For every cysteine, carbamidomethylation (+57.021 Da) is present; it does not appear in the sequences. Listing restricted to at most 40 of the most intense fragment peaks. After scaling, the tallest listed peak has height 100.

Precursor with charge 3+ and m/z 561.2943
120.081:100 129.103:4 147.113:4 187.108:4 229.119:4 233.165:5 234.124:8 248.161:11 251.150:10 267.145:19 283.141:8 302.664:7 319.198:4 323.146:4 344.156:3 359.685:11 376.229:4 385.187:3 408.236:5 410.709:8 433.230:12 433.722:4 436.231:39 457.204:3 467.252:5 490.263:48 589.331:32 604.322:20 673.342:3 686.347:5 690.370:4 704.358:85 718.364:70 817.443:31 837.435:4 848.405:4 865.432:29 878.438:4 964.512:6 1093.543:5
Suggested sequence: LHGGAPANFLDVGGGATK, firm
Elemental formula: C74H116N22O23
Monoisotopic mass: 1680.8584 Da
Cleavages seen: 12 of 17
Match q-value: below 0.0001
Protein match: Succinate--CoA ligase [ADP-forming] subunit beta (sucC, Q7N6V5)
Location: 278-295
Order not fixed by the main ion series: L1-H2, G3-A5
What each peak is: imm F 120.081 | y1-H2O 129.103 | y1 147.113 | internal LD 229.119 | y2 248.161 | b2 251.150 | b6++ 267.145 | internal PAN 283.141 | b7++ 302.664 | y3 319.198 | internal HGGA 323.146 | b8++ 359.685 | a5 408.236 | b5 436.231 | y6 490.263 | y7 589.331 | b7 604.322 | b15-H2O++ 673.342 | y8-H2O 686.347 | a8 690.370 | y8 704.358 | b8 718.364 | y9 817.443 | a9 837.435 | b9-NH3 848.405 | b9 865.432 | y10 964.512 | b11 1093.543

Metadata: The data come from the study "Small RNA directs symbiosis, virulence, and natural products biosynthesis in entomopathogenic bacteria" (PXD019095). In terms of species, the sample is from Photorhabdus laumondii. The proteins were cleaved with trypsin. Acquisition instrument: Q Exactive.